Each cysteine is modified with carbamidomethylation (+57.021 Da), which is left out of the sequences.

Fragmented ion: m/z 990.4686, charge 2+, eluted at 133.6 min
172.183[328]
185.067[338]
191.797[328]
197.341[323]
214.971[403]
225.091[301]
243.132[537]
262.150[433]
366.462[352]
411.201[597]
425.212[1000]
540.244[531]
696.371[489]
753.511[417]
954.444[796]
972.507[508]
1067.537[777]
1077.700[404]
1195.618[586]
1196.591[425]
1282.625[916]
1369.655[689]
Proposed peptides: {"[Gln->pyro-Glu]-QWLEASSQLEEASIYSR": 0.99}
Mods: cyclisation to pyroglutamate on the N-terminus
Elemental formula: C87H130N22O31
Error: -2.3 ppm
Explained intensity: 59%
Backbone bonds with an ion: 9 of 16
Protein match: Phosphatidylserine lipase ABHD16A (ABHD16A, O95870)
Organism: Homo sapiens
Order taken from the database: Q1-L3, S7-Q8, A12-I14, S16-R17
Interpreted peaks: 425.212 [y(3)], 1282.625 [y(11)], 954.444 [y(8)], 1067.537 [y(9)], 1369.655 [y(12)], 411.201 [b(3)], 243.132 [int LE], 540.244 [b(4)], 696.371 [y(6)], 262.150 [y(2)]

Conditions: The sample is from Homo sapiens. The sample: material: retinal pigment epithelium, organelle-enriched fraction; clinical group: early AMD (Minnesota Grading System stage 2). Proteins were proteolysed with trypsin. The mass spectrometer was Orbitrap Fusion Lumos.